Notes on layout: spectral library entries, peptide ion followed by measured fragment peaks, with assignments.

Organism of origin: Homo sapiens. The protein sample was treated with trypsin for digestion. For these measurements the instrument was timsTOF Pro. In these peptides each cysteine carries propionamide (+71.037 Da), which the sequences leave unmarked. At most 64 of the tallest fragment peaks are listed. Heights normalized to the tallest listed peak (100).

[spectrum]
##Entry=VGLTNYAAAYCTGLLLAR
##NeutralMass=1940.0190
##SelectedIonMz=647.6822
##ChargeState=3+
271.106 [9]
298.207 [9]
310.124 [9]
316.132 [10]
325.674 [10]
328.099 [8]
338.119 [11]
344.190 [8]
347.130 [8]
359.239 [9] y3
360.151 [8]
371.230 [9] b4
405.210 [8]
407.714 [9]
436.262 [16]
445.173 [17]
446.204 [18]
446.568 [9]
447.233 [7]
450.236 [12]
460.217 [8]
471.259 [8]
472.324 [22] y4
500.253 [8]
520.701 [8]
532.270 [13]
533.280 [8]
537.313 [27]
546.241 [8]
551.319 [9]
562.238 [8]
585.409 [17] y5
591.296 [8]
592.248 [9]
600.352 [8]
602.278 [10]
611.285 [8]
612.794 [15]
620.306 [23]
625.403 [9] y6-NH3
631.819 [9]
632.313 [10]
642.433 [76] y6
649.359 [8]
655.301 [9]
656.348 [9]
715.406 [15]
743.477 [100] y7
744.370 [12]
745.361 [8]
774.369 [8]
778.405 [11]
790.412 [25] b8
794.488 [9]
797.482 [9]
828.427 [8]
832.447 [11]
856.471 [11]
861.449 [16] b9
917.521 [36] y8
918.510 [10]
936.462 [9]
1024.514 [12] b10
1061.955 [8]
How sure: 0.99

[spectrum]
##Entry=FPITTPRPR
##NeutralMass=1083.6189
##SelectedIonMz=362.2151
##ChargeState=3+
213.087 [14]
225.098 [8]
234.125 [13]
235.110 [8]
254.654 [9] y4-NH3 2+
263.165 [7] y4 2+
270.193 [8]
272.175 [16] y2
276.199 [7]
294.183 [11]
299.148 [10]
310.179 [16]
311.184 [19]
320.186 [8]
326.139 [9]
349.171 [9]
352.200 [13]
355.207 [8] y6-H2O 2+
360.049 [10]
364.216 [30] y6 2+
373.223 [7]
411.742 [8]
412.198 [8]
412.254 [10]
420.757 [28] y7 2+
420.886 [9]
442.733 [7]
447.232 [9]
453.250 [7]
460.278 [8] y8-H2O 2+
469.282 [35] y8 2+
475.266 [8]
483.302 [9]
491.276 [8]
508.301 [51] y4-NH3
523.213 [28]
525.329 [52] y4
565.324 [7]
566.324 [9]
569.338 [11]
571.322 [18]
572.325 [22]
601.270 [9]
603.297 [7]
609.340 [23] y5-NH3
610.244 [100]
610.355 [19]
614.300 [7]
626.313 [7]
626.369 [31] y5
641.371 [7]
666.360 [15]
667.374 [7]
667.398 [7]
683.399 [16]
684.400 [18]
685.396 [32]
710.392 [72] y6-NH3
712.412 [8]
727.416 [59] y6
757.405 [12]
798.476 [9]
823.282 [9]
840.503 [16] y7
How sure: 0.99